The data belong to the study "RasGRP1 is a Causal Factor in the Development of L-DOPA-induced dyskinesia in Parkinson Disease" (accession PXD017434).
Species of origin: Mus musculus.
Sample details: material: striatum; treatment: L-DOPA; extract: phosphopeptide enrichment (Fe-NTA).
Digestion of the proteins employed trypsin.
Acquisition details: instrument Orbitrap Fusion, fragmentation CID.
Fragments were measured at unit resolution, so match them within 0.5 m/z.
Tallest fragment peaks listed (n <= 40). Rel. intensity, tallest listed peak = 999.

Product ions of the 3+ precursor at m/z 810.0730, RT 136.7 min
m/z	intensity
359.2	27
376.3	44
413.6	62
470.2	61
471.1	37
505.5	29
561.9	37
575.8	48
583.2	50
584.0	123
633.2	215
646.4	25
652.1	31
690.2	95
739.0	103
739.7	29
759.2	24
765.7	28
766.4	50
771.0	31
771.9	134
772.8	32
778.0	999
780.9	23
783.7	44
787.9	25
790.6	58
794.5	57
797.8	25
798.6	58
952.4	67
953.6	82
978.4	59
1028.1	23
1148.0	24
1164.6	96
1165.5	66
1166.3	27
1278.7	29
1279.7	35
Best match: [+229.1629]-ENRQS[+79.9663]IINPDWNFEK[+229.1629]
ID confidence: 99%
Modifications: a TMT 6/10/11-plex tag on the N-terminus, phosphorylation on S5 and a TMT 6/10/11-plex tag on K15
Chemical formula: C99[13C]8H165N26[15N]2O34P
Calculated monoisotopic mass: 2427.1990 Da
Matched intensity: 36%
Cleavages seen: 6 of 14
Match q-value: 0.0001
Organism: Mus musculus
Marked peaks:
359.2	27	?
376.3	44	y1
413.6	62	?
470.2	61	b6-H3PO4++
471.1	37	?
505.5	29	y2
561.9	37	?
575.8	48	b7++
583.2	50	?
584.0	123	b8-H3PO4++
633.2	215	b8++
646.4	25	?
652.1	31	?
690.2	95	b10-H3PO4++
739.0	103	b10++
739.7	29	?
759.2	24	?
765.7	28	?
766.4	50	y4
771.0	31	?
771.9	134	?
772.8	32	?
778.0	999	?
780.9	23	?
783.7	44	?
787.9	25	?
790.6	58	?
794.5	57	?
797.8	25	?
798.6	58	?
952.4	67	y5
953.6	82	b13-H2O++
978.4	59	?
1028.1	23	?
1148.0	24	?
1164.6	96	y7
1165.5	66	y7 13C
1166.3	27	?
1278.7	29	y8
1279.7	35	?